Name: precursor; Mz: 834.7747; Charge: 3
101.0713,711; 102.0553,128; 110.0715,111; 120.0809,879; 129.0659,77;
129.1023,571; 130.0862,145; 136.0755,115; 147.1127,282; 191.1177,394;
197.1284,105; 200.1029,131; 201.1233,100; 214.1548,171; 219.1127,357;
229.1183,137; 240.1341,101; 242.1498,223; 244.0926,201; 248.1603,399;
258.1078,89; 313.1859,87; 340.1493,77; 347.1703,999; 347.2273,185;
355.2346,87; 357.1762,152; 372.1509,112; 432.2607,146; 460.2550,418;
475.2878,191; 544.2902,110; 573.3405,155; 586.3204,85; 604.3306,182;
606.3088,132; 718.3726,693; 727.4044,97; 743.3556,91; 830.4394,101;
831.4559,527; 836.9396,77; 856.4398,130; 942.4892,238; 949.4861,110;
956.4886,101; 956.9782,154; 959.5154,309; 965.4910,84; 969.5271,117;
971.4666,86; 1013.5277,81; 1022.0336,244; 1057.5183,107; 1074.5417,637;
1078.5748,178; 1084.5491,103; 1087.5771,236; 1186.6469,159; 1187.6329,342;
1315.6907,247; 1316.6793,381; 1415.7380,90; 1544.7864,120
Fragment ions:
147.1127 y1 +K
248.1603 y2 +T
347.2273 y3 +V
475.2878 y4 +Q
604.3306 y5 +E
718.3726 y6 +N
831.4559 y7 +L
959.5154 y8 +Q
1074.5417 y9 +D
1187.6329 y10 +I
1316.6793 y11 +E
1415.7380 y12 +V
1544.7864 y13 +E
836.9396 y14²⁺ +K
965.4910 y16²⁺ +QE
1022.0336 y17²⁺ +I
1078.5748 y18²⁺ +I
219.1127 b2 +FA
347.1703 b3 +Q
460.2550 b4 +I
573.3405 b5 +I
830.4394 b7 +QE
1087.5771 b9 +KE
544.2902 b9²⁺
1186.6469 b10 +V
1315.6907 b11 +E
129.1023 y1-H2O
130.0862 y1-NH3
586.3204 y5-H2O
942.4892 y8-NH3
1057.5183 y9-NH3
956.4886 y16-H2O²⁺
956.9782 y16-NH3²⁺
1013.5277 y17-NH3²⁺
191.1177 a2
432.2607 a4
200.1029 int. AQ
201.1233 int. VT
214.1548 int. QI-CO
229.1183 int. EV
242.1498 int. QI
244.0926 int. DQ
258.1078 int. QE
313.1859 int. AQI
355.2346 int. QII
357.1762 int. IDQ
372.1509 int. NEQ
101.0713 immonium Q
102.0553 immonium E
120.0809 immonium F
Plausible peptides:
1) FAQIIQEKEVEIDQLNEQVTK (almost certain, 99%)
PTMs: none; Error: +0.4 ppm; Matched intensity: 90%; Cleavages seen: 18 of 20; From protein: A-kinase anchor protein 9 (AKAP9, Q99996); Location: 2283-2303; Organism: Homo sapiens; Precursor neutral mass: 2501.302 Da; Residues whose order the peaks leave open: F1-A2, Q6-E7

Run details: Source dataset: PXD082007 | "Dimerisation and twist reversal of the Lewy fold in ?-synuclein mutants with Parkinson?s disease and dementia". The sample was prepared from Homo sapiens. Proteolysis was carried out with trypsin. Peptide fragmentation: HCD.